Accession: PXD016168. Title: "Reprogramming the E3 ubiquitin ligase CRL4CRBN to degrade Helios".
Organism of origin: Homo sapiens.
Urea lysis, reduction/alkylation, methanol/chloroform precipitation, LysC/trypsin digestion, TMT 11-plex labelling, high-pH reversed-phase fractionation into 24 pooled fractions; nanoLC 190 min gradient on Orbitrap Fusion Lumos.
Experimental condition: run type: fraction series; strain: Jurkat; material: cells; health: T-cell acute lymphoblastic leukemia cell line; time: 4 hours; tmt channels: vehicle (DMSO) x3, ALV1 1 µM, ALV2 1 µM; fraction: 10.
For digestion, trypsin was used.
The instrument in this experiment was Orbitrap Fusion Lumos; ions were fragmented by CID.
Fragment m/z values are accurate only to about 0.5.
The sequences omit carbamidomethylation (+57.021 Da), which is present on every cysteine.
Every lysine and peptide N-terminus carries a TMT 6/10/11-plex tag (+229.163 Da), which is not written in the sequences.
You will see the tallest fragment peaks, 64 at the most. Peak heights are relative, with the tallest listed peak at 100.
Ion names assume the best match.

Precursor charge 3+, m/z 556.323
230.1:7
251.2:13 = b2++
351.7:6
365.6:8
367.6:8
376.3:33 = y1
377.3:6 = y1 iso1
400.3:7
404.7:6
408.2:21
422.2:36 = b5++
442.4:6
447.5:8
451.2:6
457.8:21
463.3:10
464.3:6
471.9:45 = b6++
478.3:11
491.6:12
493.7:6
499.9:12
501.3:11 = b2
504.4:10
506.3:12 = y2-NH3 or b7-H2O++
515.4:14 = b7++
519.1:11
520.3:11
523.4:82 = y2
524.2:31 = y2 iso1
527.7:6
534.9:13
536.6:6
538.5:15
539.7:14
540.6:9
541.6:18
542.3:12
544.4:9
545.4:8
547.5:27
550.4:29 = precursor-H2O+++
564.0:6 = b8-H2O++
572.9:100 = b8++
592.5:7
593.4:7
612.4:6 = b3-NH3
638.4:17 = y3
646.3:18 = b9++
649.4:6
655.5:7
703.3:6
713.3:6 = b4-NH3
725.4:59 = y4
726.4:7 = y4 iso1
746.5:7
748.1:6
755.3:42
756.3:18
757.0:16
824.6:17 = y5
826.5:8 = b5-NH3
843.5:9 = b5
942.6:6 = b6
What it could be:
  RDQTLVSDFK | 99%
Modified residues: only the fixed ones; Molecular formula: C68[13C]8H125N17[15N]2O22; Calculated monoisotopic mass: 1665.9456 Da; Matched intensity: 56%; Backbone bonds with an ion: 6 of 9; Order not fixed by the main ion series: R1-D2, Q3-L5